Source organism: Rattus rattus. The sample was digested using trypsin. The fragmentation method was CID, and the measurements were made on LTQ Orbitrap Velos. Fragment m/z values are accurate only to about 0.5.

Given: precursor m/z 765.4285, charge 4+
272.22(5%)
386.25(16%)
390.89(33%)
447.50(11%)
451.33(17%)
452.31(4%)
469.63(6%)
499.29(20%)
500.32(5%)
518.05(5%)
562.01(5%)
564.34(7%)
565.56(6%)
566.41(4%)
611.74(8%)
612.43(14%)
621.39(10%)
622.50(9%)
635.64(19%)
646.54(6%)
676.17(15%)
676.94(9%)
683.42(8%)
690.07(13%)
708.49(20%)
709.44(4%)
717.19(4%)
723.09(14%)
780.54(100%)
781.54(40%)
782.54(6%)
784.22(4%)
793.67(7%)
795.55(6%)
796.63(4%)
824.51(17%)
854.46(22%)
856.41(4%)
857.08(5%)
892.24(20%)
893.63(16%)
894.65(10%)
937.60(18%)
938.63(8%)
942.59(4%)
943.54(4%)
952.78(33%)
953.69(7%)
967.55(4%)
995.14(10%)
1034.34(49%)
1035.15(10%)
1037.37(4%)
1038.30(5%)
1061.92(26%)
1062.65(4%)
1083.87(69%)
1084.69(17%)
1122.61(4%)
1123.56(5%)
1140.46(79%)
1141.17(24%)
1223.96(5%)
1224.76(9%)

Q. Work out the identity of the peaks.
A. 272.22: y2, 386.25: y3, 499.29: y4, 612.43: y5, 683.42: y6, 780.54: y7, 390.89: y7(2+), 893.63: y8, 447.50: y8(2+), 892.24: y16(2+), 1061.92: y19(2+), 708.49: y19(3+), 824.51: b4, 937.60: b5, 952.78: b14(2+), 1034.34: b15(2+), 1083.87: b16(2+), 1140.46: b17(2+), 943.54: b14-H2O(2+), 500.32: y4 13C, 781.54: y7 13C, 894.65: y8 13C, 938.63: b5 13C

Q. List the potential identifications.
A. [iTRAQ8plex]-YVQELPLEDDGALRYVLPAILNPR - 99%

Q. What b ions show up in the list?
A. b4, b5, b14, b15, b16 and b17.

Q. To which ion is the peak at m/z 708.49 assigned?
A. m/z 708.49 is identified as y19(3+), representing the last 19 residues (PLEDDGALRYVLPAILNPR), charge 3+.

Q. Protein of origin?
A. von Willebrand factor A domain-containing protein 5A (Vwa5al1, D4A1U8, Rattus norvegicus), residues 246 to 269.